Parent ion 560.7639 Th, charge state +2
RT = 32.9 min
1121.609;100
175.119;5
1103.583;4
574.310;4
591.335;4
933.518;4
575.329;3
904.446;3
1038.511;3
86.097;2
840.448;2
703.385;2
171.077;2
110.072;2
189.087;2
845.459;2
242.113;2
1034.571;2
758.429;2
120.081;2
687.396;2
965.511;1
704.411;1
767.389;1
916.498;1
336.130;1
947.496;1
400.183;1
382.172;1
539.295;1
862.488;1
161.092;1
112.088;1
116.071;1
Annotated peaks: 175.119 = y1+, 575.329 = y5-CH4SO+, 904.446 = y7+, 86.097 = immonium L/I, 840.448 = y7-CH4SO+, 703.385 = y6-CH4SO+, 110.072 = immonium H, 189.087 = a2+, 120.081 = immonium F, 767.389 = y6+, 336.130 = b3-H2O+, 112.088 = immonium R-NH3
Top candidate: ESHQM[+15.9949]GIFR
Certainty: strong
Share of listed intensity explained: 16%
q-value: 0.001
Neutral mass: 1119.513 Da
Order taken from the database: E1-S2, Q4-F8

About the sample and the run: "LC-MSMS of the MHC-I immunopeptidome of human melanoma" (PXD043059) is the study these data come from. The sample comes from Homo sapiens. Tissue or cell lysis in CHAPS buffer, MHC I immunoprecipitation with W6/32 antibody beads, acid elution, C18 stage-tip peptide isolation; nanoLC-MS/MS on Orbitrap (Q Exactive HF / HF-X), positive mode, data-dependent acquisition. Conditions of this sample: extract: MHC class I immunoprecipitated peptides. Protease treatment was omitted before the peptides were measured.